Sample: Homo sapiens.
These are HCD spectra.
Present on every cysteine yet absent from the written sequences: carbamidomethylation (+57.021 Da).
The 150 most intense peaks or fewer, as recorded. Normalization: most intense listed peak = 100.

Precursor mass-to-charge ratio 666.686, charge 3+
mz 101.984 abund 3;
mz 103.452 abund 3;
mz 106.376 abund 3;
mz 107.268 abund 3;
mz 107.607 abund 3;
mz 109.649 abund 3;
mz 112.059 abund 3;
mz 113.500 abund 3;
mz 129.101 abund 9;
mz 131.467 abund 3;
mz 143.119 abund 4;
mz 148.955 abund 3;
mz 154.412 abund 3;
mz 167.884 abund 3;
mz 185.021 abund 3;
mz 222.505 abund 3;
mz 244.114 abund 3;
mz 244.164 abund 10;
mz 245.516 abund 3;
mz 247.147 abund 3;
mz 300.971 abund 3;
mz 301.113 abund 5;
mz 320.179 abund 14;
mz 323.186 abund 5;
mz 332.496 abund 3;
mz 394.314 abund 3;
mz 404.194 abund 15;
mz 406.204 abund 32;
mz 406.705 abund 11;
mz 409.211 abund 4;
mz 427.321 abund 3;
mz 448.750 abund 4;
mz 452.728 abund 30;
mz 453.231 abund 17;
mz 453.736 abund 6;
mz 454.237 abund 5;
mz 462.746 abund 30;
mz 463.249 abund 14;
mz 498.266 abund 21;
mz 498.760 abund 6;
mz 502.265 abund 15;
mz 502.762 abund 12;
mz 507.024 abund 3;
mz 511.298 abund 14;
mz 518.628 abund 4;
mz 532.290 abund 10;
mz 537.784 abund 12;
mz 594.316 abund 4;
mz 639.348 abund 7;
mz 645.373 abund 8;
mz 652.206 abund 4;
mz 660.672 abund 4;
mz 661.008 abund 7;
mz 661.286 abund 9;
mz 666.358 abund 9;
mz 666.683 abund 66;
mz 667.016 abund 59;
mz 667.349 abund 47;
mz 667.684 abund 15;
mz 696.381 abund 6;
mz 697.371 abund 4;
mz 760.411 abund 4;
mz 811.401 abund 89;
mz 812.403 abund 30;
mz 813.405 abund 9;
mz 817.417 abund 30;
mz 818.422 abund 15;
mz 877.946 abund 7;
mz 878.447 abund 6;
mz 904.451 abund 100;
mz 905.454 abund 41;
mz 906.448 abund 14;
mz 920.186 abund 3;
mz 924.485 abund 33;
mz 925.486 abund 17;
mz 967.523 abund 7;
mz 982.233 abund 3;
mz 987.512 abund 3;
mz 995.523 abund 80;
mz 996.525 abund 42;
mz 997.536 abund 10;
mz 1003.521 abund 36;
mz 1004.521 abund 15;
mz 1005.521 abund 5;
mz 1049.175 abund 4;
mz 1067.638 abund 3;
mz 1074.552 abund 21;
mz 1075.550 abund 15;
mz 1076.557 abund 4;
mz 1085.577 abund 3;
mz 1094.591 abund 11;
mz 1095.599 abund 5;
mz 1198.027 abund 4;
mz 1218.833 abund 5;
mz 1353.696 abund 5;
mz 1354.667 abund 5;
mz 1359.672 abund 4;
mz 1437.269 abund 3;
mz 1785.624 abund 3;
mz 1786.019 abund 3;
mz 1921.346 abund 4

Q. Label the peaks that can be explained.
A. 129.101 -> y1-H2O | 244.164 -> y2 | 247.147 -> b5-H2O++ | 301.113 -> int. QGD | 320.179 -> b6++ | 323.186 -> y5++ | 404.194 -> y3 | 406.204 -> b8++ | 406.705 -> b8++ 13C | 409.211 -> y7++ | 452.728 -> y8++ | 453.231 -> y8++ 13C | 453.736 -> y8++ 13C2 | 454.237 -> y8++ 13C3 | 462.746 -> b9++ | 463.249 -> b9++ 13C | 498.266 -> b10++ | 502.265 -> y9++ | 502.762 -> y9++ 13C | 511.298 -> b5 | 532.290 -> y4 | 537.784 -> y10++ | 594.316 -> y11++ | 639.348 -> b6 | 645.373 -> y5 | 660.672 -> precursor-H2O+++ | 661.008 -> precursor-NH3+++ | 666.683 -> precursor+++ | 667.016 -> precursor+++ 13C | 667.349 -> precursor+++ 13C2 | 667.684 -> precursor+++ 13C3 | 696.381 -> b7 | 760.411 -> y6 | 811.401 -> b8 | 812.403 -> b8 13C | 813.405 -> b8 13C2 | 817.417 -> y7 | 818.422 -> y7 13C | 877.946 -> b17++ | 878.447 -> b17++ 13C | 904.451 -> y8 | 905.454 -> y8 13C | 924.485 -> b9 | 925.486 -> b9 13C | 967.523 -> a10 | 995.523 -> b10 | 996.525 -> b10 13C | 997.536 -> b10 13C2 | 1003.521 -> y9 | 1004.521 -> y9 13C | 1005.521 -> y9 13C2 | 1074.552 -> y10 | 1075.550 -> y10 13C | 1076.557 -> y10 13C2 | 1094.591 -> b11 | 1095.599 -> b11 13C | 1359.672 -> y13

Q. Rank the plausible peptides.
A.
#1 RGPSLQGDLAVSGDIKCPK (prob. 0.99)

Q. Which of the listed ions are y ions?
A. y2, y3, y4, y5, y6, y7, y8, y9, y10, y11 and y13.